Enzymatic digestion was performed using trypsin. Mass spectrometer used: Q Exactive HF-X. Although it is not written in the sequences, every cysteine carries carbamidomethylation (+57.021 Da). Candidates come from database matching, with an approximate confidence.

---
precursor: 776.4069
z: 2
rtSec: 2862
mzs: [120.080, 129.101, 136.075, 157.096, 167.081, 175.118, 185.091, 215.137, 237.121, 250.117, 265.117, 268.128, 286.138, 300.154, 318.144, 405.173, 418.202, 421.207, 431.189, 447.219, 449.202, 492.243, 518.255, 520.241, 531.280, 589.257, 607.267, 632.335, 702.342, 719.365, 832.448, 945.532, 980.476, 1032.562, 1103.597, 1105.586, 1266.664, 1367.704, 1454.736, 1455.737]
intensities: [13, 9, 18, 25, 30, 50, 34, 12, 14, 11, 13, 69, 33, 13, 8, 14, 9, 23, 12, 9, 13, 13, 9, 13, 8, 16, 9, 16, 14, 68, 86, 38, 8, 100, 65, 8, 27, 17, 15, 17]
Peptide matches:
1. PSTYASIISTIQDR [confident]
Modified residues: none; Mass error: +3.4 ppm; Share of listed intensity explained: 90%; Bonds covered: 12 of 13; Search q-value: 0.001; Measured neutral mass: 1550.799 Da
Peaks accounted for: 175.12: y1+, 418.20: y3+, 531.28: y4+, 632.34: y5+, 719.37: y6+, 832.45: y7+, 945.53: y8+, 1032.56: y9+, 1103.60: y10+, 1266.66: y11+, 1367.70: y12+, 1454.74: y13+, 185.09: b2+, 286.14: b3+, 449.20: b4+, 520.24: b5+, 607.27: b6+, 167.08: b2-H2O+, 268.13: b3-H2O+, 431.19: b4-H2O+, 589.26: b6-H2O+, 702.34: b7-H2O+, 157.10: a2+, 421.21: a4+, 492.24: a5+, 215.14: internal TI, 237.12: internal TY-CO, 265.12: internal TY, 136.08: imm Y, 1455.74: y13+ isotope